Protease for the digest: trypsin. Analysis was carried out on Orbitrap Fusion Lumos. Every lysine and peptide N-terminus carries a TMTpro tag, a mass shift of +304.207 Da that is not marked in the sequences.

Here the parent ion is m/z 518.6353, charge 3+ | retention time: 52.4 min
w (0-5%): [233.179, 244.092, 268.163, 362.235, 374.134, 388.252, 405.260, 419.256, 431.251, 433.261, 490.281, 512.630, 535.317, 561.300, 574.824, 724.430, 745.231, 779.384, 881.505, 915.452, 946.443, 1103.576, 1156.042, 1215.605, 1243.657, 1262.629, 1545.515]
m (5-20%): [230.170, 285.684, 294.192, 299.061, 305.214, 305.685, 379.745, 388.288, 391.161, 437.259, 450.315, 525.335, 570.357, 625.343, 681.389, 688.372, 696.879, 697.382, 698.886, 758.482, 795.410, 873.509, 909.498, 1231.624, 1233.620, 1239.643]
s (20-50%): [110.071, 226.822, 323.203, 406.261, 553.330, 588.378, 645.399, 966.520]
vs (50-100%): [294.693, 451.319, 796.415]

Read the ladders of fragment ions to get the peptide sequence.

For the precursor at m/z 518.6353 in charge state 3+, the neutral mass is 1552.884 Da.

Beginning at water plus a proton (19.018), read the y ions from the C-terminus:
y1 451.319: +432.301 = K(+304.21)
y2 588.378: +137.059 = H
y3 645.399: +57.021 = G
y4 758.482: +113.083 = L/I
y5 873.509: +115.027 = D
Subtracting the last y ion from MH+: 680.38 = a gap (residues unknown)

b series from the N-terminal end, starting value H+ (1.007):
b1 406.261: +405.254 = T with the terminal +304.21
b2 553.330: +147.069 = F
b3 681.389: +128.059 = Q
b4 796.415: +115.026 = D
b5 909.498: +113.083 = L/I
b6 966.520: +57.022 = G
b7 1103.576: +137.056 = H
(MH+ - H2O) less the final b ion: 432.30 = K(+304.21)

The matching sequence is TFQDLGHK, which has a calculated mass of 1552.886 Da. The masses do not tell L from I, so that choice is not read from the ladders.

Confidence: very strong, 99%
Ions assigned:
- imm. H, 110.071
- int(QD), 244.092
- y(2)²⁺, 294.693
- tag ion, 305.214
- y(3)²⁺, 323.203
- y(4)²⁺, 379.745
- int(FQD), 391.161
- b(1), 406.261
- y(5)²⁺, 437.259
- y(1), 451.319
- parent-H2O³⁺, 512.630
- a(2), 525.335
- b(2)-H2O, 535.317
- b(2), 553.330
- y(7)²⁺, 574.824
- y(2), 588.378
- y(3), 645.399
- b(3), 681.389
- y(4), 758.482
- b(4)-NH3, 779.384
- b(4), 796.415
- y(5), 873.509
- a(5), 881.505
- b(5), 909.498
- b(6), 966.520
- b(7), 1103.576